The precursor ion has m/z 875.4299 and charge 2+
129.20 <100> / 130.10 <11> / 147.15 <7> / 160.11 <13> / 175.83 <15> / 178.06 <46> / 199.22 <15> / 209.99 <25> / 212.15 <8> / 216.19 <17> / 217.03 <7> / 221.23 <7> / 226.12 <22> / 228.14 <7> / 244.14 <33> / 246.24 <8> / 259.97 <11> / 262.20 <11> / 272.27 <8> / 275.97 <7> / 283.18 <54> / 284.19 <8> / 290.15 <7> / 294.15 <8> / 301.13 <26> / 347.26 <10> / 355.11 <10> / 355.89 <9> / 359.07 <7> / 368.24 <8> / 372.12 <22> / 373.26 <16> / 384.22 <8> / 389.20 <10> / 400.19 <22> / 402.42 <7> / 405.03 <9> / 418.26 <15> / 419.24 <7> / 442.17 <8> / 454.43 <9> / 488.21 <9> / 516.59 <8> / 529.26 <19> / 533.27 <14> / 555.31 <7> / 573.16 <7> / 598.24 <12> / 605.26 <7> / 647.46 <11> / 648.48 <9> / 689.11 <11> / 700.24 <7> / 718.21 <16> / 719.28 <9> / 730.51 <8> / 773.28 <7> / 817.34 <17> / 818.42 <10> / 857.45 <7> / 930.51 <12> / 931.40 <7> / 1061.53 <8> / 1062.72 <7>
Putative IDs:
1) [Carbamidomethyl]-VSGVEC[Carbamidomethyl]MIVANDATVK (confidence 75%)
Neutral mass: 1748.845 Da
Fragment matches:
129.20 <100> "a(1)" / 130.10 <11> "n/a" / 147.15 <7> "y(1)" / 160.11 <13> "n/a" / 175.83 <15> "n/a" / 178.06 <46> "n/a" / 199.22 <15> "n/a" / 209.99 <25> "n/a" / 212.15 <8> "n/a" / 216.19 <17> "a(2)" / 217.03 <7> "n/a" / 221.23 <7> "n/a" / 226.12 <22> "b(2)-H2O" / 228.14 <7> "y(2)-H2O" / 244.14 <33> "b(2)" / 246.24 <8> "y(2)" / 259.97 <11> "n/a" / 262.20 <11> "n/a" / 272.27 <8> "n/a" / 275.97 <7> "n/a" / 283.18 <54> "b(3)-H2O" / 284.19 <8> "n/a" / 290.15 <7> "n/a" / 294.15 <8> "n/a" / 301.13 <26> "b(3)" / 347.26 <10> "y(3)" / 355.11 <10> "n/a" / 355.89 <9> "n/a" / 359.07 <7> "n/a" / 368.24 <8> "n/a" / 372.12 <22> "a(4)" / 373.26 <16> "n/a" / 384.22 <8> "n/a" / 389.20 <10> "n/a" / 400.19 <22> "b(4)" / 402.42 <7> "n/a" / 405.03 <9> "n/a" / 418.26 <15> "y(4)" / 419.24 <7> "n/a" / 442.17 <8> "n/a" / 454.43 <9> "n/a" / 488.21 <9> "n/a" / 516.59 <8> "n/a" / 529.26 <19> "b(5)" / 533.27 <14> "y(5)" / 555.31 <7> "n/a" / 573.16 <7> "n/a" / 598.24 <12> "n/a" / 605.26 <7> "n/a" / 647.46 <11> "y(6)" / 648.48 <9> "n/a" / 689.11 <11> "n/a" / 700.24 <7> "n/a" / 718.21 <16> "y(7)" / 719.28 <9> "y(7) 13C" / 730.51 <8> "n/a" / 773.28 <7> "n/a" / 817.34 <17> "y(8)" / 818.42 <10> "y(8) 13C" / 857.45 <7> "n/a" / 930.51 <12> "y(9)" / 931.40 <7> "y(9) 13C" / 1061.53 <8> "y(10)" / 1062.72 <7> "n/a"

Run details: Organism: Rattus norvegicus. The study engineers a paralog-selective ligand for the PDZ domains of PSD-95 by fusing a phage-display-selected fibronectin domain (Xph20) to a PDZ-binding motif (ETWV). Biotinylated Xph20-ETWV, a naive-scaffold fusion (Xph0-ETWV) and a non-binding control (mScarlet-I) were used as baits in pull-downs from rat brain lysate, in triplicate, and bound proteins were identified by LC-MS/MS. Recorded for this sample: strain: Sprague-Dawley; material: brain lysate pull-down; extract: streptavidin pull-down, in-gel tryptic digest. Peptides were generated by digestion with trypsin. The spectra come from Orbitrap Fusion Lumos, and fragmentation was by HCD. Expect fragment mass errors of up to 0.5 m/z.